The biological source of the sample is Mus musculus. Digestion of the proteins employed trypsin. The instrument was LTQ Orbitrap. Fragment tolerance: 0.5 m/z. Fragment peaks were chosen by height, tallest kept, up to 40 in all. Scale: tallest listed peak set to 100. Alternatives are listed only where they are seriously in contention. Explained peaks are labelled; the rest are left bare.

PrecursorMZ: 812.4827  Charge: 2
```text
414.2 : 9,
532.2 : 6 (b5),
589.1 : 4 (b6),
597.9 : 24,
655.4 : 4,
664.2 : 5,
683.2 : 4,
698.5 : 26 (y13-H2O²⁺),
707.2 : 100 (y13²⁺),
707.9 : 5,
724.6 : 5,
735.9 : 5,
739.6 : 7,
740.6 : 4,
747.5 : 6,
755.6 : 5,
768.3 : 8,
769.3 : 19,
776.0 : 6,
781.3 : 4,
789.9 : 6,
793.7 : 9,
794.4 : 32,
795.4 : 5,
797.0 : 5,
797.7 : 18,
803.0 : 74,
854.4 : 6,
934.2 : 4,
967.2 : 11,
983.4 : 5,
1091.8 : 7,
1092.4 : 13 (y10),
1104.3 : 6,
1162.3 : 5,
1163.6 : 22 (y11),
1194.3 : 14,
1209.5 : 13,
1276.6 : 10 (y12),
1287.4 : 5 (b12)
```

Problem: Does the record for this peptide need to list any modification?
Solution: Yes, record a heavy SILAC label on K15.

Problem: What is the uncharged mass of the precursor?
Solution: 1622.951 Da; that is (m/z − 1.00728) times 2.

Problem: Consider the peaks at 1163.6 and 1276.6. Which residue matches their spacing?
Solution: Taking the difference yields 113.0, in agreement with leucine or isoleucine (L/I), residue mass 113.1.

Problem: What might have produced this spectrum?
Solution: LPHLAGTEQNLLLAK[+6.0201], probability 99%

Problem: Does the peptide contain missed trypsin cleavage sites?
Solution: Zero.

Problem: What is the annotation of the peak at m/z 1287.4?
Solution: What appears at m/z 1287.4 is b12, namely the first 12 residues (LPHLAGTEQNLL), charge 1+.